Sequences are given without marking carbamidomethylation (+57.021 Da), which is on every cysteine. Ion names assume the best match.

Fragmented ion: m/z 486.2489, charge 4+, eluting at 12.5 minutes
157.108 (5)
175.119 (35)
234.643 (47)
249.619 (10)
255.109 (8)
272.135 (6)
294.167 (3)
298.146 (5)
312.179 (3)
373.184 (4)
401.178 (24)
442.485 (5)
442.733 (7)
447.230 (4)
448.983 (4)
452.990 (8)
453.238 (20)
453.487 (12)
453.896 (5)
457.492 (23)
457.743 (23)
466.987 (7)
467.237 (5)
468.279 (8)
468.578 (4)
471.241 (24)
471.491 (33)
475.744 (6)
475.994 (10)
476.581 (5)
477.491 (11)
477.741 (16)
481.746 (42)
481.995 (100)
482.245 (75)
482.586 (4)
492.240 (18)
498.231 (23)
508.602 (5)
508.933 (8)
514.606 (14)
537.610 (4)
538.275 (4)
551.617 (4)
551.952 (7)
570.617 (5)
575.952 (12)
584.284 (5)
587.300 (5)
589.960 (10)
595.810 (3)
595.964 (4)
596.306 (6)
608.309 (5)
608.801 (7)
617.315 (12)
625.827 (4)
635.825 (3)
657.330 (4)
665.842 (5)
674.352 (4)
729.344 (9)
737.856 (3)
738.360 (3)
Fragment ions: 175.119 y1 +R, 468.279 y3 +HR, 234.643 y3++, 625.827 y9++, 674.352 y10++ +P, 514.606 y12+++ +PP, 457.492 y14++++ +RE, 272.135 b2 +DR, 401.178 b3 +E, 498.231 b4 +P, 249.619 b4++, 298.146 b5++ +P, 453.896 b11+++, 737.856 b12++ +D, 492.240 b12+++, 589.960 b14+++ +HR, 157.108 y1-H2O, 617.315 y9-NH3++, 665.842 y10-NH3++, 255.109 b2-NH3, 729.344 b12-NH3++, 373.184 a3, 481.746 p-H2O++++, 481.995 p-NH3++++, 294.167 internal-HR, 457.743 y14++++ iso1, 482.245 p-NH3++++ iso1, 738.360 b12++ iso1
Suggested sequence: DREPPPPERERDHRR
Confidence: 99%
Molecular formula: C79H128N32O26 | Monoisotopic mass: 1940.9678 Da | Precursor error: -0.6 ppm | Share of listed intensity explained: 65% | Cleavages seen: 9 of 14 | Species: Trichoplusia ni | Neutral mass: 1940.966 Da | Order taken from the database: P7-R11, H13-R14

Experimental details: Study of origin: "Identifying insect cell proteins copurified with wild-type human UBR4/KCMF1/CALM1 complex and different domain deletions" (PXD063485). Species sampled: Trichoplusia ni. Sample details: strain: High Five cells; material: purified recombinant human UBR4/KCMF1/CALM1 complex with copurified insect proteins; extract: HisTrap affinity and size-exclusion purification. The digesting enzyme was Asp-N. MS/MS on Orbitrap Exploris 480, fragmentation by HCD.